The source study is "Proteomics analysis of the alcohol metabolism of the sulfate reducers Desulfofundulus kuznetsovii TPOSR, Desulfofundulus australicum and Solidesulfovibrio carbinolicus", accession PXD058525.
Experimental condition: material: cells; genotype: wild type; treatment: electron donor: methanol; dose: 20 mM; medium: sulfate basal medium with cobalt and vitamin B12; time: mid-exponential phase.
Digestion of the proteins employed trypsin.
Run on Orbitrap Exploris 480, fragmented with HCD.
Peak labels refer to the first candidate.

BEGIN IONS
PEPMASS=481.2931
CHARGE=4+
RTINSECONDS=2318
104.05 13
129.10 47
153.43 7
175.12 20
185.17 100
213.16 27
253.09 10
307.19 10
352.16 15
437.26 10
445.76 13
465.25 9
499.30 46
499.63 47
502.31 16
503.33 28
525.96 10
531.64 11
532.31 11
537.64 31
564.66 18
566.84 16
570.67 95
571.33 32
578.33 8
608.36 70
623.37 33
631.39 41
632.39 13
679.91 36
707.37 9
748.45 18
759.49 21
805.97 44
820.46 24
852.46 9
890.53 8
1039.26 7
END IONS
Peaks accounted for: y1 +R = 175.12, y4 +SIK = 503.33, y5 +Q = 631.39, y6 +K = 759.49, y7 +M = 890.53, y7^2 = 445.76, y8^2 +L = 502.31, y9^2 +E = 566.84, y10^2 +L = 623.37, y11^2 +L = 679.91, y12^2 +H = 748.45, y12^3 = 499.30, y13^2 +D = 805.97, y13^3 = 537.64, y14^3 +V = 570.67, y15^3 +L = 608.36, b2 +VL = 213.16, y5-H2O^2 = 307.19, y7-NH3^2 = 437.26, a2 = 185.17, internal DH = 253.09, internal VDH = 352.16, internal LVDH = 465.25, Imm-M = 104.05, y12^3 iso1 = 499.63
Possible peptides:
#1 VLVDHLLELMKQSIKR [probable]
Monoisotopic mass: 1921.1183 Da; Precursor error: +13.0 ppm; Bonds covered: 13 of 15; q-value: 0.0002; Protein match: Integration host factor subunit alpha (C3Y92_00740, A0A4P6HFG9); Measured neutral mass: 1921.143 Da